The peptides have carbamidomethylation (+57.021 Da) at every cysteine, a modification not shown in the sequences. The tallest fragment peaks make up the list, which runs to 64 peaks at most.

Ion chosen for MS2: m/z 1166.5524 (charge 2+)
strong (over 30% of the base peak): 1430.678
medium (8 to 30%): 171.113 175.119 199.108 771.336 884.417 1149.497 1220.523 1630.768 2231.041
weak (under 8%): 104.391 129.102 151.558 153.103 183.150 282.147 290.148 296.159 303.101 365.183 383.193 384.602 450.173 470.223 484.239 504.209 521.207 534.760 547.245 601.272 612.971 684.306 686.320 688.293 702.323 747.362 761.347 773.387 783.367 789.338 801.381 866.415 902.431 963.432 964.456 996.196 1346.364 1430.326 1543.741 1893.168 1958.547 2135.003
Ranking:
  TPPSTSMSIPIAGESESLQEDR	0.99
Chemical formula: C96H158N26O39S
Matched intensity: 83%
Bond coverage: 15 of 21
Taxon: Homo sapiens
Neutral mass: 2331.090 Da
Residues the ladder does not order: S6-M7, P10-I11, G13-E14, S15-E16, S17-L18, Q19-E20
Labelled peaks: 171.11 (a2), 175.12 (y1), 199.11 (b2), 290.15 (y2), 296.16 (b3), 365.18 (b4-H2O), 383.19 (b4), 470.22 (internal PPSTS), 484.24 (b5), 504.21 (internal PSTSM), 547.25 (y4), 684.31 (b7-H2O), 702.32 (b7), 747.36 (y6), 761.35 (a8), 771.34 (b8-H2O), 789.34 (b8), 884.42 (b9-H2O), 902.43 (b9), 963.43 (y8), 1149.50 (y10), 1220.52 (y11), 1430.68 (y13), 1543.74 (y14), 1630.77 (y15), 2231.04 (y21)

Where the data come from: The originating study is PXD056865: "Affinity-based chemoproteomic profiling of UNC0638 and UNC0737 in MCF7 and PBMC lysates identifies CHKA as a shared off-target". The biological source of the sample is Homo sapiens. Affinity-based chemoproteomics was used to find protein targets of the G9a/GLP inhibitor UNC0638 and its inactive control UNC0737. A biotinylated UNC0638 analogue on streptavidin beads enriched binders from MCF7 or PBMC lysates pre-incubated with DMSO, UNC0638 or UNC0737 as competitors. The sample: strain: MCF7; material: whole cell lysate; extract: affinity pull-down on immobilised UNC0965 (biotinylated UNC0638). enzyme=trypsin. Measured on Q Exactive. Where isotope peaks gave a fragment's charge, it was converted to its singly charged m/z.